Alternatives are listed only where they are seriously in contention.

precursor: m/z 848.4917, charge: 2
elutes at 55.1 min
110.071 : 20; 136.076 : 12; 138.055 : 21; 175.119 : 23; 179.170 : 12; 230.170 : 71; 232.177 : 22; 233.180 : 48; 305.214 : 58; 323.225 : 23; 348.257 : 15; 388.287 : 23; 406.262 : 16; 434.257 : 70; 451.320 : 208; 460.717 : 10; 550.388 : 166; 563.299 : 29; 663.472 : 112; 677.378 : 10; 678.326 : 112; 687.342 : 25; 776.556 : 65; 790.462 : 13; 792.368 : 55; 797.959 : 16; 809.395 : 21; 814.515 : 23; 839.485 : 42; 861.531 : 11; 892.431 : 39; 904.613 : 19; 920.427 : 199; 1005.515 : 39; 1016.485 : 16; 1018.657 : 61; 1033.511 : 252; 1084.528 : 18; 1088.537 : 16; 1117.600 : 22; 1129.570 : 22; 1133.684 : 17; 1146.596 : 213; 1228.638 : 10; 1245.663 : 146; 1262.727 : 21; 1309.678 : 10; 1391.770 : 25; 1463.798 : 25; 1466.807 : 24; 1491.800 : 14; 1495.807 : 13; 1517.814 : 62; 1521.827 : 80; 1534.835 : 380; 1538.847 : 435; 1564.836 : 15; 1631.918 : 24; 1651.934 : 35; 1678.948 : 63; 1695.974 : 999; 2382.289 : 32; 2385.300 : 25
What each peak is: 451.320 is y(1)+ | 550.388 is y(2)+ | 663.472 is y(3)+ | 776.556 is y(4)+ | 904.613 is y(5)+ | 1018.657 is y(6)+ | 1133.684 is y(7)+ | 1262.727 is y(8)+ | 434.257 is b(1)+ | 563.299 is b(2)+ | 678.326 is b(3)+ | 792.368 is b(4)+ | 920.427 is b(5)+ | 1033.511 is b(6)+ | 1146.596 is b(7)+ | 1245.663 is b(8)+ | 1016.485 is b(6)-NH3+ | 1129.570 is b(7)-NH3+ | 1228.638 is b(8)-NH3+ | 406.262 is a(1)+ | 892.431 is a(5)+ | 1005.515 is a(6)+ | 839.485 is precursor-H2O++ | 1695.974 is precursor+ | 305.214 is whole tag
Candidate: (tmtpro)-EEDNQLIVK(tmtpro)
Chance of being right: 99%
Chemical formula: C62[13C]14H128N14[15N]4O24 | Theoretical neutral mass: 1694.9700 Da | Mass error: -0.7 ppm | Cleavages seen: 8 of 8 | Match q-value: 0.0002 | Protein: CD82 antigen (Cd82, O70352) | Residues: 181-189 | Protein's organism: Rattus norvegicus | Observed mass: 1694.969 Da | Order not shown by the fragments: none

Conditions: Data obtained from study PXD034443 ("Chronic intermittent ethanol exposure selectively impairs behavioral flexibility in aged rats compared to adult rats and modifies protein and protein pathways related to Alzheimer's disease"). Source organism: Rattus norvegicus. Conditions of this sample: material: hippocampus; time: aged (70 weeks old at start); tmt mix: ethanol gavage and water gavage rats; fraction: 17. Digestion of the proteins employed trypsin. Spectra from Q Exactive HF.